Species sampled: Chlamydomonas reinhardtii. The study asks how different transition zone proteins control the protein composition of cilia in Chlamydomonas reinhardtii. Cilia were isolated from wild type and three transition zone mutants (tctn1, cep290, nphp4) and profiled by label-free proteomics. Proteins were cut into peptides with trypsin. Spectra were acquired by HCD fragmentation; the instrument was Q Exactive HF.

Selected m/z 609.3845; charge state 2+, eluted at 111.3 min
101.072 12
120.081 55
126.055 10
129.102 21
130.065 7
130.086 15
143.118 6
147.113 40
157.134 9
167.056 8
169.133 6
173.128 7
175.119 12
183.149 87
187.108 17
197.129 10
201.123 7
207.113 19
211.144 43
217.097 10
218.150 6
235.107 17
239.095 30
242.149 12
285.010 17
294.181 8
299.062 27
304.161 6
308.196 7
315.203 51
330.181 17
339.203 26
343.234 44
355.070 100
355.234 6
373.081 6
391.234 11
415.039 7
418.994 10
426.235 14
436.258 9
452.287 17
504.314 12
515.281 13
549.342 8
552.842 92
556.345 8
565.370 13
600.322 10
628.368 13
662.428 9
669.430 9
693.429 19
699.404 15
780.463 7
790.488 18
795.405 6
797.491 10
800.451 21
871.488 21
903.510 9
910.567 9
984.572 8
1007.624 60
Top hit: LPPLQLLQPAK - very strong, 99%
PTMs: none | Share of listed intensity explained: 50% | Bond coverage: 9 of 10 | Protein: Uncharacterized protein (CHLRE_13g567363v5, A0A2K3CZD8) | Residues: 236-246 | Species: Chlamydomonas reinhardtii | Order taken from the database: L7-Q8
Peak assignments: 101.072: imm. Q; 129.102: y1-H2O; 130.086: y1-NH3; 147.113: y1; 183.149: a2; 201.123: y2-NH3; 211.144: b2; 218.150: y2; 308.196: b3; 315.203: y3; 339.203: int(PLQ); 355.234: int(LQL); 426.235: y4-NH3; 436.258: int(PPLQ); 452.287: int(PLQL); 504.314: y9++; 549.342: b5; 552.842: y10++; 556.345: y5; 565.370: int(PLQLL); 662.428: b6; 669.430: y6; 693.429: int(PLQLLQ); 780.463: y7-NH3; 797.491: y7; 910.567: y8; 1007.624: y9
Probably mixed in: FSLATALGDPVK (2+, m/z 609.84): 235.107: b2; 343.234: y3; 515.281: y5; 628.368: y6; 699.404: y7; 800.451: y8; 871.488: y9; 984.572: y10